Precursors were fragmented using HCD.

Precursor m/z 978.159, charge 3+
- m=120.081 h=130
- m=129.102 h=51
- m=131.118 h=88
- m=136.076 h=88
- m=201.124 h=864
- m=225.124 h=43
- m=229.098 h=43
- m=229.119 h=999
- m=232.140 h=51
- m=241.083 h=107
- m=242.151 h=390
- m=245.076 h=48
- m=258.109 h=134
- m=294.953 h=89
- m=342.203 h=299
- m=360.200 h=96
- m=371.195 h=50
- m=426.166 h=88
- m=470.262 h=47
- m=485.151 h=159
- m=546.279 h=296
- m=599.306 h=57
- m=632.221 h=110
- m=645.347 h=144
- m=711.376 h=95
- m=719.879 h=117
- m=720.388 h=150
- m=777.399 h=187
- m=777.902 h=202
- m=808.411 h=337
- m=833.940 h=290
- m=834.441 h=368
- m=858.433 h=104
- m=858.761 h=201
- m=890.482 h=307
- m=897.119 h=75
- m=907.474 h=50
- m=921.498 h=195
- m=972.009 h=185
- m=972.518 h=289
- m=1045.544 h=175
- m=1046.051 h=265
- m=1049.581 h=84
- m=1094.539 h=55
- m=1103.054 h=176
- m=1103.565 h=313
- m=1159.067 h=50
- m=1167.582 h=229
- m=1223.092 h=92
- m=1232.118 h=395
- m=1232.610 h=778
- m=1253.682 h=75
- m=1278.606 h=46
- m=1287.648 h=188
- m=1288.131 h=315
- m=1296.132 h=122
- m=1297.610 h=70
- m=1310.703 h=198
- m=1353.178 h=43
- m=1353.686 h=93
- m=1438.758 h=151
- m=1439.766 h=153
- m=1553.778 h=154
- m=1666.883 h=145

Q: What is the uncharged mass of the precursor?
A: M = (m/z − 1.00728) × 3 = 2931.455 Da.

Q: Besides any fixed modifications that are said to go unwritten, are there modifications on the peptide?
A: The answer is no.

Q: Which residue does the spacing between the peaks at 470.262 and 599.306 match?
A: The observed gap, 129.044, agrees with the residue mass of glutamate (E), 129.043.

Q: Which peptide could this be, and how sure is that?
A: DLLQEEDFYILDQGGFKIYVWQGR - 0.99

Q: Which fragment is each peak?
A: 229.119 = b2, 201.124 = a2, 1232.610 = y20 2+ M+1, 1232.118 = y20 2+, 242.151 = internal LQ, 834.441 = y14 2+ M+1, 808.411 = y6, 1103.565 = y18 2+ M+1, 890.482 = y15 2+, 342.203 = b3, 546.279 = y4, 833.940 = y14 2+, 972.518 = y16 2+ M+1, 1046.051 = y17 2+ M+1, 1167.582 = y19 2+, 777.902 = y13 2+ M+1, 1310.703 = y11, 921.498 = y7, 777.399 = y13 2+, 972.009 = y16 2+, 1103.054 = y18 2+, 1045.544 = y17 2+, 1553.778 = y13, 1439.766 = y12 M+1, 1438.758 = y12, 1666.883 = y14, 645.347 = y5, 258.109 = internal QE, 120.081 = F immonium, 1296.132 = y21 2+, 719.879 = y12 2+, 360.200 = y3, 711.376 = y12-NH3 2+, 1223.092 = y20-H2O 2+, 426.166 = internal DFY, 136.076 = Y immonium, 1049.581 = y8, 1253.682 = y10, 599.306 = b5, 1094.539 = y18-NH3 2+, 232.140 = y2, 1159.067 = y19-NH3 2+, 371.195 = internal LQE, 245.076 = internal ED, 470.262 = b4

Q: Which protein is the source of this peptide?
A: Villin-like protein (VILL, O15195), residues 276 to 299.

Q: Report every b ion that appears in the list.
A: b2, b3, b4 and b5.

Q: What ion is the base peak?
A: m/z 229.119: b2, the first 2 residues (DL), charge 1+.